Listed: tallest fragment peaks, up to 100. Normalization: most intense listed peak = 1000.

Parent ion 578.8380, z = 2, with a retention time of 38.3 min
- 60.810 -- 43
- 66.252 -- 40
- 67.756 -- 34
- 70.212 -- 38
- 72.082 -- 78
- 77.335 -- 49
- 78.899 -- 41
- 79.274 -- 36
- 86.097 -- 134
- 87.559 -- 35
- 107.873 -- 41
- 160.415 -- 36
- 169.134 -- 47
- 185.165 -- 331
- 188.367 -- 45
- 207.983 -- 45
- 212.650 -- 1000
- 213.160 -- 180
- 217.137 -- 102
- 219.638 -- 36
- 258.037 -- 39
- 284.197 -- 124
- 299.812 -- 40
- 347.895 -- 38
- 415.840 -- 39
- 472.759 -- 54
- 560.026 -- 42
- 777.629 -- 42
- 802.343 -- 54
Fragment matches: {"immonium V": 72.082, "immonium L/I": 86.097, "a2": 185.165, "b2": 213.160, "b3": 284.197, "y8++": 472.759}
Call: VIAVDINKER
Confidence: weak
Other possibilities: n/a
Precursor neutral mass: 1155.661 Da

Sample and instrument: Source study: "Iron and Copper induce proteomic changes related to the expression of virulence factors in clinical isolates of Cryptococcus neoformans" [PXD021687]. The sample under study is from Cryptococcus neoformans VNI. Conditions of this sample: strain: clinical isolate 2807 (VNI); material: cytoplasmic protein extract of yeast cells; medium: minimal medium. Proteolysis: trypsin. The peptides were measured on Q Exactive HF.